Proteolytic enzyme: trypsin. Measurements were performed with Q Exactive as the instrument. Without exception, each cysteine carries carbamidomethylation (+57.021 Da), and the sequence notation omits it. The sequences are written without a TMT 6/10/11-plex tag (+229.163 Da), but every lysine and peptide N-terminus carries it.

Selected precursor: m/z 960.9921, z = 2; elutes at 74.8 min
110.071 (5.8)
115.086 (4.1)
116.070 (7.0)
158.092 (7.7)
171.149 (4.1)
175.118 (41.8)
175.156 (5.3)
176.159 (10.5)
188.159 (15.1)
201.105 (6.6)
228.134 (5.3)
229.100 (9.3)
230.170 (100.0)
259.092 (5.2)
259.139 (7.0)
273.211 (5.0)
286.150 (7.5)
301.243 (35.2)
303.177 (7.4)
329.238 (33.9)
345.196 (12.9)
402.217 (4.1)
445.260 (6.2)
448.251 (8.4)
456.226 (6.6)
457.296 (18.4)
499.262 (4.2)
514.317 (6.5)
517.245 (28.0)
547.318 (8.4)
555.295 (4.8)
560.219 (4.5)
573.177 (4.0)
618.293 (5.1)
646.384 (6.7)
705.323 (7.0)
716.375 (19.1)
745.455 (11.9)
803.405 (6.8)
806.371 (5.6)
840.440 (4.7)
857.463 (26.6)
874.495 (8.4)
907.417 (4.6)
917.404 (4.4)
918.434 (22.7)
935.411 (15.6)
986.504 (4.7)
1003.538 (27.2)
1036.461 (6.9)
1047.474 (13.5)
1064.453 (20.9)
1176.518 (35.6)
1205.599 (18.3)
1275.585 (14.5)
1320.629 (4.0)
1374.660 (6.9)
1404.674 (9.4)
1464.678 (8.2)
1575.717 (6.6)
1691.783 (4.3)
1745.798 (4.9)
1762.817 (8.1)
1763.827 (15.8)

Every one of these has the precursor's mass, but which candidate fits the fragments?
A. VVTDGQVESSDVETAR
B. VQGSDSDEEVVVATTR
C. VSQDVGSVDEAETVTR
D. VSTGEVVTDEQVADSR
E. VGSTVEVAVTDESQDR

B.

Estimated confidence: firm, 99%
Ion assignments:
ion	m/z
y1-NH3	158.092
y1	175.118
tag ion	230.170
int(EE)	259.092
y2-NH3	259.139
a1	301.243
b1	329.238
y4	448.251
b2	457.296
b3	514.317
y5	547.318
y6	646.384
b5	716.375
y7	745.455
b6	803.405
y8-NH3	857.463
y8	874.495
b7	918.434
y9-NH3	986.504
y9	1003.538
b8	1047.474
b9	1176.518
y11	1205.599
b10	1275.585
y12	1320.629
b11	1374.660
y14	1464.678
y15-NH3	1575.717